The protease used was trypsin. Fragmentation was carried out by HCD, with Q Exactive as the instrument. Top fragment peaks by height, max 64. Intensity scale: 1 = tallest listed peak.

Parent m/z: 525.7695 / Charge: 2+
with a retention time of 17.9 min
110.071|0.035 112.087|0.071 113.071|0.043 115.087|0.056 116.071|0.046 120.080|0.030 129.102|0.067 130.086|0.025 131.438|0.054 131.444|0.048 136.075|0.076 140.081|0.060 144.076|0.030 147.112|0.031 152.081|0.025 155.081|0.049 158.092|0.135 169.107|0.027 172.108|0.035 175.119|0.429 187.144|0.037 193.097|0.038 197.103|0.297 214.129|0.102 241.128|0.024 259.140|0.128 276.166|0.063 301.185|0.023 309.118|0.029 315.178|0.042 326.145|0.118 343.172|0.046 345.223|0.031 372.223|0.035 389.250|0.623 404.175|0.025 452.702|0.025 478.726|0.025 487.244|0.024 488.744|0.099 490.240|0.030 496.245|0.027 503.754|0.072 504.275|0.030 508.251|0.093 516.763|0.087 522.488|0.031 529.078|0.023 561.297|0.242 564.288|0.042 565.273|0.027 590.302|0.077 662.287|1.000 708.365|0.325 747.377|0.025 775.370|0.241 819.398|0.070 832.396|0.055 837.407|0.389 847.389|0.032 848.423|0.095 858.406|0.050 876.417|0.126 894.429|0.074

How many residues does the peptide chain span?
9 residues.

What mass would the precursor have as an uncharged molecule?
Taking the proton mass 1.00728 off the m/z and then multiplying by 2 gives 1049.524 Da.

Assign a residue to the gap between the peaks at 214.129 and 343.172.
Here the gap is 129.043, a match for glutamate (E) with its residue mass of 129.043.

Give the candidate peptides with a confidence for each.
GREFGN[Deamidated]LTR
Assignment confidence: near certain, 99%
Not ruled out: n/a

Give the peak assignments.
y1 at 175.119, y2 at 276.166, y3 at 389.250, y4 at 504.275, y5 at 561.297, y6 at 708.365, y7 at 837.407, b2 at 214.129, b3 at 343.172, b4 at 490.240, b6 at 662.287, b7 at 775.370, b8 at 876.417, y1-NH3 at 158.092, y2-NH3 at 259.140, y3-NH3 at 372.223, y7-H2O at 819.398, y8-NH3++ at 488.744, b2-NH3 at 197.103, b3-NH3 at 326.145, b8-H2O at 858.406, a3 at 315.178, a7 at 747.377, a8 at 848.423, precursor-H2O++ at 516.763, immonium R-NH3 at 112.087, immonium F at 120.080

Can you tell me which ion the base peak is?
m/z 662.287 is labelled b6, which refers to the first 6 residues (GREFGN), charge 1+.

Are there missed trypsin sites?
Missed after R2; count 1.

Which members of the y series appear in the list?
y1, y2, y3, y4, y5, y6 and y7.

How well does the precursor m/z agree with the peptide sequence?
-0.9 ppm, based on a calculated m/z of 525.7700.